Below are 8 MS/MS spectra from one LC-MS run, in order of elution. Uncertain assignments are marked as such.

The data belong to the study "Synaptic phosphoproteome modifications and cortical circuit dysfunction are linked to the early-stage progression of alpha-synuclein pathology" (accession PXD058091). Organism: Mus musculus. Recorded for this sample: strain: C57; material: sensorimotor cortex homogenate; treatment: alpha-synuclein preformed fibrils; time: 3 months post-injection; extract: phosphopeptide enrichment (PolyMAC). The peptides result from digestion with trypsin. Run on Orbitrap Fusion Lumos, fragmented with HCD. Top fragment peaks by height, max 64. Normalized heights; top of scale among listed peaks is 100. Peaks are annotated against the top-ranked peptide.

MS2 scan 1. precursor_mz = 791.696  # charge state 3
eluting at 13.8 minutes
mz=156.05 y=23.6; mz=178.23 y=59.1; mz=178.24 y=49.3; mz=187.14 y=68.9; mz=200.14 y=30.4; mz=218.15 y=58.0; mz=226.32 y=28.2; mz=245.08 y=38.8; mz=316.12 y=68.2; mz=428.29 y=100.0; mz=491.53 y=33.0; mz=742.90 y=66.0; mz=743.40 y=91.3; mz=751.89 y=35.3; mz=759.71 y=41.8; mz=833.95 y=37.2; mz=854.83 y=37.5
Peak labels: 187.14 a2, 200.14 y2-H2O, 218.15 y2, 428.29 y4, 854.83 y15^2
Putative peptide: TLKGHKHEDGTQS[Phospho]DSEDPLAK - very low; or TLKGHKHEDGTQSDS[Phospho]EDPLAK - very low; or T[Phospho]LKGHKHEDGTQSDSEDPLAK - very low; or TLKGHKHEDGT[Phospho]QSDSEDPLAK - very low

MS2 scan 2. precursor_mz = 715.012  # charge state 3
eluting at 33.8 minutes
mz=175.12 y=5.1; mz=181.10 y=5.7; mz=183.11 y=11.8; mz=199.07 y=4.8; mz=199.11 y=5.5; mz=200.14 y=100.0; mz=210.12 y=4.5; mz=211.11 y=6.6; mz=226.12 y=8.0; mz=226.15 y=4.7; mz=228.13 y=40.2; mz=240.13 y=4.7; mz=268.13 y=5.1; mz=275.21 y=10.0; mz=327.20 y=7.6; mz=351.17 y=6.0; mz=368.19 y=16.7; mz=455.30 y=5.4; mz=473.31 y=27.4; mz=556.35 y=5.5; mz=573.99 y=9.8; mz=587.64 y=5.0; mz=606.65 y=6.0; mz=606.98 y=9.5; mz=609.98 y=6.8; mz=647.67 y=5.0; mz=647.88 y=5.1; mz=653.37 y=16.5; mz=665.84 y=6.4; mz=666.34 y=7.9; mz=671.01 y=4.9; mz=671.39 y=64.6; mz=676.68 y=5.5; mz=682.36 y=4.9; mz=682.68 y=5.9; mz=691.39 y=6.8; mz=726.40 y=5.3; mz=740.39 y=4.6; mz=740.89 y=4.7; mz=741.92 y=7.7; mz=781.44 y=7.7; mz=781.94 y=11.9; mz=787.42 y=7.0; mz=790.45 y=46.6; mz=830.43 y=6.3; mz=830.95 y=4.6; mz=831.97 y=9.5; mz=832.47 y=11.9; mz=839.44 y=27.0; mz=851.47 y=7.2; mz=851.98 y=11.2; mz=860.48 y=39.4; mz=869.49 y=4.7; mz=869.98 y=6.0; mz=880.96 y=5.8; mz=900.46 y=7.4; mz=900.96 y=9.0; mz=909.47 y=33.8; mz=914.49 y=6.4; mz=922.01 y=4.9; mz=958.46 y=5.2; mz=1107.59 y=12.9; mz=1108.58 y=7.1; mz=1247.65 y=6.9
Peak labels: 181.10 internal PT-H2O, 199.11 internal PT, 200.14 a2, 210.12 b2-H2O, 211.11 b2-NH3, 228.13 b2, 268.13 b3-NH3, 275.21 y2, 327.20 internal PTK, 368.19 b4-H3PO4, 455.30 y4-H2O, 473.31 y4, 556.35 y5-H3PO4, 647.88 y12-H3PO4^2, 682.36 prec-H3PO4^3, 691.39 y13-H3PO4^2, 740.39 y13^2, 740.89 y13^2+i, 741.92 y14-H3PO4^2, 790.45 y15-H3PO4^2, 830.43 y15-H2O^2, 839.44 y15^2, 880.96 y16-H3PO4^2, 909.47 y17-H3PO4^2, 958.46 y17^2, 1107.59 y9
Putative peptide: NLGT[Phospho]PTSSTPRPSIT[Phospho]PTKK - medium; or NLGT[Phospho]PTSS[Phospho]TPRPSITPTKK - very low; or NLGT[Phospho]PTSSTPRPS[Phospho]ITPTKK - very low; or NLGT[Phospho]PTSST[Phospho]PRPSITPTKK - very low

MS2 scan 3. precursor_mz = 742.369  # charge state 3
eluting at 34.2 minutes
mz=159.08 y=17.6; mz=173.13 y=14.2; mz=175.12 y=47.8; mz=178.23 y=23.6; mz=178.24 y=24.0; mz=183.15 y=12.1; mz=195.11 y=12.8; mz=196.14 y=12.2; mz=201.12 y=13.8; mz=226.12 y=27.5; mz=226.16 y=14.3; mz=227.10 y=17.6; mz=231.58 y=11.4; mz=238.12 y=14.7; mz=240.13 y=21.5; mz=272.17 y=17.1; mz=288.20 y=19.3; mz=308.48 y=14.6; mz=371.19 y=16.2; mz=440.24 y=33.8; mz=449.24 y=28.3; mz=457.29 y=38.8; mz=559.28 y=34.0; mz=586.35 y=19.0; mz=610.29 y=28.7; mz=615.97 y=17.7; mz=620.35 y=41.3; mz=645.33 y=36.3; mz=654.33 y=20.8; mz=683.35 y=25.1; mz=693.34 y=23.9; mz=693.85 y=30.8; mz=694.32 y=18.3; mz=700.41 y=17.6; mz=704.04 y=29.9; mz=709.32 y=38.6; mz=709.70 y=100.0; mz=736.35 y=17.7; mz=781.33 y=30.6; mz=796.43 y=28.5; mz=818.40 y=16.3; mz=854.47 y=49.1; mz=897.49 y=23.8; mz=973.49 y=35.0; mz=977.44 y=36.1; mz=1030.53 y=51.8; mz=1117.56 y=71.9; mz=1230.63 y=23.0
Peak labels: 159.08 internal GT, 173.13 internal IS-CO, 175.12 y1, 201.12 internal IS, 226.16 internal KP, 272.17 y2, 449.24 b9-H3PO4^2, 457.29 y4, 559.28 y11^2, 683.35 b7-H3PO4, 700.41 y6, 709.70 prec-H3PO4^3, 781.33 b7, 796.43 b8-H3PO4, 897.49 b9-H3PO4, 977.44 b9-H2O, 1030.53 y10, 1117.56 y11, 1230.63 y12
Putative peptide: REGS[Phospho]TLGLTISGGTDKDGKPR - low; or REGST[Phospho]LGLTISGGTDKDGKPR - very low

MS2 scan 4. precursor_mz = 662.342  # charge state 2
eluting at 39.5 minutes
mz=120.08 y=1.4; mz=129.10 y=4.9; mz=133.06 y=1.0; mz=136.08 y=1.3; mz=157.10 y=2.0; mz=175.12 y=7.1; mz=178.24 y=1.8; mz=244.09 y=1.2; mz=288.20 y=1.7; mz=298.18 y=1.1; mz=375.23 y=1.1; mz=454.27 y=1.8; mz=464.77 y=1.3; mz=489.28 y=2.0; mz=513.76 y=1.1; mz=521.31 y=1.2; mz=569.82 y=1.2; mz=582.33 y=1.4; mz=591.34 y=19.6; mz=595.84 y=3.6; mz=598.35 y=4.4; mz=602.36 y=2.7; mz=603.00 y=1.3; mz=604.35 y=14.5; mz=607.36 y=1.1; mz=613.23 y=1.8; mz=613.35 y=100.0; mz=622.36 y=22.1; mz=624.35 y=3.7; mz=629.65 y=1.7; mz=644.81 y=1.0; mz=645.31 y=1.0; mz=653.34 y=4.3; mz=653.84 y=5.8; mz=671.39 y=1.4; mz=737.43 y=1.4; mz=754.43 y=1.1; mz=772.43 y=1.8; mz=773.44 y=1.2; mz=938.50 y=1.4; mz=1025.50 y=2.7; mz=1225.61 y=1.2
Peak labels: 157.10 a2, 175.12 y1, 288.20 y2, 298.18 b3, 375.23 y3, 454.27 b4, 464.77 y8-H3PO4^2, 489.28 y4, 513.76 y8^2, 521.31 y9-H3PO4^2, 602.36 y5, 613.35 prec-H3PO4^2, 624.35 b6-H3PO4, 653.34 prec-H2O^2, 653.84 prec-NH3^2, 671.39 y6-H3PO4, 737.43 b7-H3PO4, 772.43 y7-H3PO4, 938.50 b9-H3PO4
Putative peptide: SPLRTS[Phospho]INSLR - medium; or SPLRT[Phospho]SINSLR - very low

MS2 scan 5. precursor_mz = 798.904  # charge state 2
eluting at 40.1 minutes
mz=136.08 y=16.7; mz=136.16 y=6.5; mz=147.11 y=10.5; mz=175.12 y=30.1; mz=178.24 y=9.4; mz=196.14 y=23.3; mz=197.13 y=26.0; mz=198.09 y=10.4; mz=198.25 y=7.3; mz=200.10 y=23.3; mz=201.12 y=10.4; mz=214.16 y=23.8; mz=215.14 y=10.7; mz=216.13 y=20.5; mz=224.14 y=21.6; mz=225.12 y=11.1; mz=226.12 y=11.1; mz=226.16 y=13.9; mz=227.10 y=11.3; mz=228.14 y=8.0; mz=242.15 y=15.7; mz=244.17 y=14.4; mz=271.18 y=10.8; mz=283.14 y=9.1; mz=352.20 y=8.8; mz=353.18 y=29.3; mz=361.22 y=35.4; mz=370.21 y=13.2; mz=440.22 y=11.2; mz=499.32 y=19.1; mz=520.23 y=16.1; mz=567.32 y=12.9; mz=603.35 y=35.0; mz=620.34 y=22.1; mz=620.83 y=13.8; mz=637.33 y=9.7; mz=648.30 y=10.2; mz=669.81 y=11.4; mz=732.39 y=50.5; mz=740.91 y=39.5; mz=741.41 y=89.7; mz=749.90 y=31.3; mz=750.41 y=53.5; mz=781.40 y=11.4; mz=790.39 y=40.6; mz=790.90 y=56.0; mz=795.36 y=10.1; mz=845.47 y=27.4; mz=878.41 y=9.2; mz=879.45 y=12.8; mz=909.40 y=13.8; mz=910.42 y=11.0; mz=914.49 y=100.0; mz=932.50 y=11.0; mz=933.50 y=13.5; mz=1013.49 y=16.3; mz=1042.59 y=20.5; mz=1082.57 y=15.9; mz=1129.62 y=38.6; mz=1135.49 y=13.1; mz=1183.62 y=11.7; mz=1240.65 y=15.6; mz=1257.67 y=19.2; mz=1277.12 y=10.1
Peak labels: 175.12 y1, 214.16 a2, 216.13 internal SK, 224.14 b2-H2O, 225.12 b2-NH3, 242.15 b2, 352.20 b3-H2O, 353.18 b3-NH3, 361.22 y3, 370.21 b3, 440.22 b4-NH3, 567.32 b5-H2O, 603.35 y5, 669.81 y11-NH3^2, 732.39 y6, 790.39 prec-NH3^2, 790.90 prec-NH3^2+i, 845.47 y7, 914.49 y8-H3PO4, 1042.59 y9-H3PO4, 1129.62 y10-H3PO4, 1257.67 y11-H3PO4
Putative peptide: QLQSKS[Phospho]IELESVR - high

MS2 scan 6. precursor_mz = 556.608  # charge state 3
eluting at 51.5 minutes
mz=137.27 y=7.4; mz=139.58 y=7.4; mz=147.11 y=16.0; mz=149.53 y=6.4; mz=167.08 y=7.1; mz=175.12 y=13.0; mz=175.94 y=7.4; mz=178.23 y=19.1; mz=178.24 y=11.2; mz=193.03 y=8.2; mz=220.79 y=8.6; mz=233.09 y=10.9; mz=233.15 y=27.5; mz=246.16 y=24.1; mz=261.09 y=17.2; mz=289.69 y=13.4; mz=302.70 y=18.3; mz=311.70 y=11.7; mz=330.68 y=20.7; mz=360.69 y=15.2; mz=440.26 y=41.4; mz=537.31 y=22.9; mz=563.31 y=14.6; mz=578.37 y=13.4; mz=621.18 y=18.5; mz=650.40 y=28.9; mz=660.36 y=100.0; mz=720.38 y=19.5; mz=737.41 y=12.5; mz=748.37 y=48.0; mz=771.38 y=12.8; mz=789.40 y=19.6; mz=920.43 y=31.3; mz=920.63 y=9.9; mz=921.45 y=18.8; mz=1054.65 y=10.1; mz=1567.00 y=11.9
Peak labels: 147.11 y1, 233.09 internal ME-CO, 261.09 internal ME, 330.68 y6^2, 440.26 b4-H3PO4, 537.31 b5-H3PO4, 563.31 y5, 650.40 b6-H3PO4, 660.36 y6, 720.38 a6, 748.37 b6, 771.38 y7-H2O, 789.40 y7, 920.43 y8
Putative peptide: RITS[Phospho]PLMEPSSIEK - fairly high; or RIT[Phospho]SPLMEPSSIEK - very low

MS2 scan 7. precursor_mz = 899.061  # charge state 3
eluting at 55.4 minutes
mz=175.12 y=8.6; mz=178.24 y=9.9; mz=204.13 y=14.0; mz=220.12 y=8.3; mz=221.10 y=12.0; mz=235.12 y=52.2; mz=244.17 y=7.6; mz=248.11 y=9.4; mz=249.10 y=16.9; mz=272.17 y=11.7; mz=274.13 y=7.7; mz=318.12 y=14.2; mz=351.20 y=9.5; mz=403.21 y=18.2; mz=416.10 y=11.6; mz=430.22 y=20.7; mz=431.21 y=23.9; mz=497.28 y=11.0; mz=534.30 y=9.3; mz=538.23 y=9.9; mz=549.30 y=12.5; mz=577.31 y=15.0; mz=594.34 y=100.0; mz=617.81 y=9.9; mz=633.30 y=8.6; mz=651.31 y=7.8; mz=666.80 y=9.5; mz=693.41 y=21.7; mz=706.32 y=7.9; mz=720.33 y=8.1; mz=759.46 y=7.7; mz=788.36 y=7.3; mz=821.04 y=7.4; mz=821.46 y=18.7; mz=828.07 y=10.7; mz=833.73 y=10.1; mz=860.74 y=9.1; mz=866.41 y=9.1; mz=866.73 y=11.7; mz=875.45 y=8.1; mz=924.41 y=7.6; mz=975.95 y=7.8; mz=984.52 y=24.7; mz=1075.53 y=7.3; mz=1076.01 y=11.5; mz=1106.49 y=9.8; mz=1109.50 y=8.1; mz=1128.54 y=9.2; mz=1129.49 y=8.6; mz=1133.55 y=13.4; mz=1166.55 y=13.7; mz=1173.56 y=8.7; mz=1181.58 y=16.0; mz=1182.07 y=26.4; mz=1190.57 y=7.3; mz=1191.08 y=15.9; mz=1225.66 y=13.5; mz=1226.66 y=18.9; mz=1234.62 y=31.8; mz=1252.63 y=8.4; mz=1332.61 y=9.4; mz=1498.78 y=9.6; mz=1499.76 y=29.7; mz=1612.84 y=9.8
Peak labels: 204.13 y2, 235.12 b2, 351.20 y3, 549.30 y5, 617.81 y11-H3PO4^2, 633.30 b11-H3PO4^2, 666.80 y11^2, 866.41 prec-H3PO4^3, 1106.49 y9, 1234.62 y11-H3PO4, 1332.61 y11
Putative peptide: HPSYRSEPS[Phospho]LEPESFRS[Phospho]PTFGK - very low; or HPSYRS[Phospho]EPSLEPESFRS[Phospho]PTFGK - very low; or HPS[Phospho]YRSEPSLEPESFRS[Phospho]PTFGK - very low; or HPSYRSEPS[Phospho]LEPES[Phospho]FRSPTFGK - very low

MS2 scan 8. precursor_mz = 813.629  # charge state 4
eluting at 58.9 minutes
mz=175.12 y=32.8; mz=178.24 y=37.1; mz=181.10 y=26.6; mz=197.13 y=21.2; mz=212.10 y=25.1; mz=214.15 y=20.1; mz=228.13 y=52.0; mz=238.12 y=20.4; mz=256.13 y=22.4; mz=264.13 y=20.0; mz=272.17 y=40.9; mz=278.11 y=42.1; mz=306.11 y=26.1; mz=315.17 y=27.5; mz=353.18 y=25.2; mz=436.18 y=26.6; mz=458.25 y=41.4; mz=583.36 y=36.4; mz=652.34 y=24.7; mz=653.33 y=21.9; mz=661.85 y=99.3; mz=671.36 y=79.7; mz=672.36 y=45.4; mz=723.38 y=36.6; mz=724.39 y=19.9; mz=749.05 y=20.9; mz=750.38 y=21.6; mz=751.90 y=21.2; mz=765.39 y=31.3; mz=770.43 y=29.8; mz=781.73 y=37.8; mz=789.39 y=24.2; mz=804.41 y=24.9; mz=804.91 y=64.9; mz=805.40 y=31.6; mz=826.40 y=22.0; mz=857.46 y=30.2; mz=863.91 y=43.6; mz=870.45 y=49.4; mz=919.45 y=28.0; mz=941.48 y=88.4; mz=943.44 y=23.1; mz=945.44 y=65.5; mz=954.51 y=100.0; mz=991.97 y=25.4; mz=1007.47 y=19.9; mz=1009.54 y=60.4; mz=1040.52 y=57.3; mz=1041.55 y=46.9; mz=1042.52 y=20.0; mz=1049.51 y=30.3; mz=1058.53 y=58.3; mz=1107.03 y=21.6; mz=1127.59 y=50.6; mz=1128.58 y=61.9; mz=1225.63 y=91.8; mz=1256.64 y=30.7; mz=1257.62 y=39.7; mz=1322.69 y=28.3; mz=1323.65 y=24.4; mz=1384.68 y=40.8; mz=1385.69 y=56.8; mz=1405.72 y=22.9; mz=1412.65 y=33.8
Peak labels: 175.12 y1, 228.13 a3, 238.12 b3-H2O, 256.13 b3, 458.25 y3, 653.33 y13-NH3^2, 661.85 y13^2, 671.36 y6, 751.90 y15-H2O^2, 770.43 y7, 857.46 y8, 954.51 y9, 1041.55 y10, 1128.58 y11, 1225.63 y12, 1322.69 y13, 1405.72 y14-H2O
Putative peptide: GTPVHT[Phospho]PKES[Phospho]PAGTPNPTPPSSPSVGGVPWR - very low; or GTPVHTPKES[Phospho]PAGTPNPT[Phospho]PPSSPSVGGVPWR - very low; or GTPVHT[Phospho]PKESPAGTPNPT[Phospho]PPSSPSVGGVPWR - very low; or GTPVHTPKES[Phospho]PAGT[Phospho]PNPTPPSSPSVGGVPWR - very low